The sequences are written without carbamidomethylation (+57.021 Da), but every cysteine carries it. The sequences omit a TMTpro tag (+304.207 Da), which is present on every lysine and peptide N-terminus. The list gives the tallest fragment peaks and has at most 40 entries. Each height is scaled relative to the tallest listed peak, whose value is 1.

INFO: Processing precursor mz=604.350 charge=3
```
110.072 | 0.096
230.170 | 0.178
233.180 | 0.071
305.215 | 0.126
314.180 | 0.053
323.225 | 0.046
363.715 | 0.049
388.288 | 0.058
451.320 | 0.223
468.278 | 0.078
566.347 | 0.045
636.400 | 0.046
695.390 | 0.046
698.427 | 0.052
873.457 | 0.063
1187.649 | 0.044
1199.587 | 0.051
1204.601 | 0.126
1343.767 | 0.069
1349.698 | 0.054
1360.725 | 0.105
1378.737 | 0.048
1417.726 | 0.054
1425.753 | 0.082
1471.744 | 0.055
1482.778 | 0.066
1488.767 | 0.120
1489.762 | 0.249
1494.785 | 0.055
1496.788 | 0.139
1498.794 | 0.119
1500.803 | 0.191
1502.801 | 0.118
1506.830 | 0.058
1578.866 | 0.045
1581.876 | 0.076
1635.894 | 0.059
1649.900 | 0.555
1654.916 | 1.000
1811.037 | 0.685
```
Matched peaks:
305.215 → whole tag
451.320 → y1
468.278 → b1
566.347 → y2
695.390 → y3
1343.767 → y6
1360.725 → b6
1811.037 → parent
Suggested sequence: YSEKEDK
Conf.: 70%
Alternatives: YDTKEDK (20%)
Measured neutral mass: 1810.028 Da

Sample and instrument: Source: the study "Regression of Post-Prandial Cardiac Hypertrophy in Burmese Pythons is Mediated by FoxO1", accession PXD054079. Organism(s): Python bivittatus. Experimental condition: material: heart ventricle tissue; mixed: pooled feeding timepoints (TMT multiplex). The protease used was trypsin. Data acquired on Q Exactive HF-X. Note that fragments of known charge are reported as if singly charged.